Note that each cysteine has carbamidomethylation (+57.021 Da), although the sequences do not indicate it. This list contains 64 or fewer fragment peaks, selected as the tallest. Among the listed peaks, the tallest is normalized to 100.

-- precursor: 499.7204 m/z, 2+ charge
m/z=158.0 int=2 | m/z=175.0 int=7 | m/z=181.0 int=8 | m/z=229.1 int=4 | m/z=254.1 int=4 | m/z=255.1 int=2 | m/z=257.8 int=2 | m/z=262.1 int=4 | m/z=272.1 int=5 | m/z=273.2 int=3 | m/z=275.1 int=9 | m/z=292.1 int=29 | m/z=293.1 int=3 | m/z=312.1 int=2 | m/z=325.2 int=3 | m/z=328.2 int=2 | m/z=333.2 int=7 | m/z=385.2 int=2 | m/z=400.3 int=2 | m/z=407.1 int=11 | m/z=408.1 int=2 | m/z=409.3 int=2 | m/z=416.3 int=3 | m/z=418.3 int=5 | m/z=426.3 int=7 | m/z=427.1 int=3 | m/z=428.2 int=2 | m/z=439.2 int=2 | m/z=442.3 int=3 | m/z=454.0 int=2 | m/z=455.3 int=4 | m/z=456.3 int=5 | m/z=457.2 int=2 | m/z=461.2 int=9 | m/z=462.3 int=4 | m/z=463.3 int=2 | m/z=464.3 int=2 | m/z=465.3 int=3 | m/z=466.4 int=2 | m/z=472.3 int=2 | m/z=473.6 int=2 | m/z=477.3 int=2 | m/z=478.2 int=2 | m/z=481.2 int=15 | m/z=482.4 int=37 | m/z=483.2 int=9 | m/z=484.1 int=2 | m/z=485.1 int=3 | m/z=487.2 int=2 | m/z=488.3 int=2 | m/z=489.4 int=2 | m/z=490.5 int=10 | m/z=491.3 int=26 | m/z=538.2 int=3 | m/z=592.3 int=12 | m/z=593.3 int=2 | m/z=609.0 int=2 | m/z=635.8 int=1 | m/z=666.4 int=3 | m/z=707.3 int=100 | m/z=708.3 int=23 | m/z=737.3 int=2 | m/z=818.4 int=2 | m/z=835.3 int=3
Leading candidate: YQDMQASR
Estimated confidence: 0.99
Modified residues: none | Monoisotopic mass: 997.4287 Da | Precursor error: -2.5 ppm | Matched intensity: 55% | Bond coverage: 7 of 7 | Protein's organism: Mycobacterium tuberculosis | Neutral mass: 997.426 Da | Residues the ladder does not order: none
What each peak is: 175.0: y1, 262.1: y2, 333.2: y3, 461.2: y4, 592.3: y5, 707.3: y6, 835.3: y7, 292.1: b2, 407.1: b3, 538.2: b4, 666.4: b5, 737.3: b6, 818.4: y7-NH3, 275.1: b2-NH3, 490.5: p-H2O²⁺, 408.1: b3+i, 462.3: y4+i, 593.3: y5+i, 708.3: y6+i

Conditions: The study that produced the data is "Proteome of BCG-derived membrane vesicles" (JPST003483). This one is from Mycobacterium tuberculosis variant bovis BCG. Sample details: strain: BCG; material: membrane vesicles; extract: SDS-PAGE in-gel tryptic digest. Enzyme used for proteolysis: trypsin. The peptides were measured on LTQ Orbitrap Velos Pro. Fragment masses are of low resolution, good to about 0.5 m/z.